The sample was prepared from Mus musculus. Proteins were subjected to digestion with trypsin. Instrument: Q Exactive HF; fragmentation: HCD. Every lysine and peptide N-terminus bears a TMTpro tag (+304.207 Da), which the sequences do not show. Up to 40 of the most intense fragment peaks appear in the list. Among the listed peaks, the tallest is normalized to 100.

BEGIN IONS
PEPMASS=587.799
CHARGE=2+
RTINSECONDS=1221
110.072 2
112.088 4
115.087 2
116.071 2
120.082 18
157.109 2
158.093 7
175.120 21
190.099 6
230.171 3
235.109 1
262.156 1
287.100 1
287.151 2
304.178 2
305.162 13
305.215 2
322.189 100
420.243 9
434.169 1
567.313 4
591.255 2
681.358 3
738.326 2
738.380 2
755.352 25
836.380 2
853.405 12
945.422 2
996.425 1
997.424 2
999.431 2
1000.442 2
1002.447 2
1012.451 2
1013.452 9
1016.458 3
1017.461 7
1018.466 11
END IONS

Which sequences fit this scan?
{"DFNGDFR": "firm"}

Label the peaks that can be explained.
112.088 [imm. R-NH3] | 120.082 [imm. F] | 157.109 [y1-H2O] | 158.093 [y1-NH3] | 175.120 [y1] | 287.100 [NGD internal] | 304.178 [y2-H2O] | 305.162 [y2-NH3] | 305.215 [whole tag] | 322.189 [y2] | 420.243 [b1] | 434.169 [FNGD internal] | 567.313 [b2] | 591.255 [y5-NH3] | 681.358 [b3] | 738.326 [y6-NH3] | 738.380 [b4] | 755.352 [y6] | 836.380 [b5-NH3] | 853.405 [b5]

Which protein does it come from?
Protein transport protein Sec23B (Sec23b, Q9D662), residues 395 to 401.